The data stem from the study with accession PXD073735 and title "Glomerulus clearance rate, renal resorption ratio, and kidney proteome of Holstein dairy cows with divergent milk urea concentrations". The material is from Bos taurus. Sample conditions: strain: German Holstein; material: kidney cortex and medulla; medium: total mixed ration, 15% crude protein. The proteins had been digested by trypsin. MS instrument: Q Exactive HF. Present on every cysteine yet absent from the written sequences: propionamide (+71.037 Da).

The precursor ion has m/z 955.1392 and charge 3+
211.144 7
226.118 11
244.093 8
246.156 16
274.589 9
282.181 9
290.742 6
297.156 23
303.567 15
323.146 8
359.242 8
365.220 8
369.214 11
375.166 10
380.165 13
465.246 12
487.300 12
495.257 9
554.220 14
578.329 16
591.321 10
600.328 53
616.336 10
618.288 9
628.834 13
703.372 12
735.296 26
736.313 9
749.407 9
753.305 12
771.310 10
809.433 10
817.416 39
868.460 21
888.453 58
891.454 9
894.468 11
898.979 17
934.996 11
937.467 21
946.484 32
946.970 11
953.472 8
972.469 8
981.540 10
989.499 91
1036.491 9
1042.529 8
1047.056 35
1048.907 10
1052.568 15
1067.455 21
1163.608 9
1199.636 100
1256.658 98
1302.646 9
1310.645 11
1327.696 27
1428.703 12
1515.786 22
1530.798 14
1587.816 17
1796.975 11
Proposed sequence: TSSSSYSAPQAPALSTAGPITANSEQIAR
Est. probability: 99%
Other contenders: n/a
Theoretical neutral mass: 2862.3995 Da; Matched intensity: 66%; Cleavages seen: 14 of 28; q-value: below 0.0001; Taxon: Bos taurus; Precursor neutral mass: 2862.396 Da
Labelled peaks:
246.156	y2
359.242	y3
487.300	y4
616.336	y5
703.372	y6
817.416	y7
888.453	y8
989.499	y9
495.257	y9++
1199.636	y11
600.328	y11++
1256.658	y12
628.834	y12++
1327.696	y13
1515.786	y15
1796.975	y18
898.979	y18++
1047.056	y21++
771.310	b8
1067.455	b11
972.469	y9-NH3
591.321	y11-H2O++
753.305	b8-H2O
211.144	internal PI
226.118	internal PQ
282.181	internal PAL
297.156	internal APQ
369.214	internal PALS
465.246	internal PQAPA
578.329	internal PQAPAL
Probable co-eluting peptide: AGGHGPFSFALGPNPTVQR, charge 2, m/z 955.49; its peaks: b4 323.146, b5 380.165, y8 868.460, y14 1530.798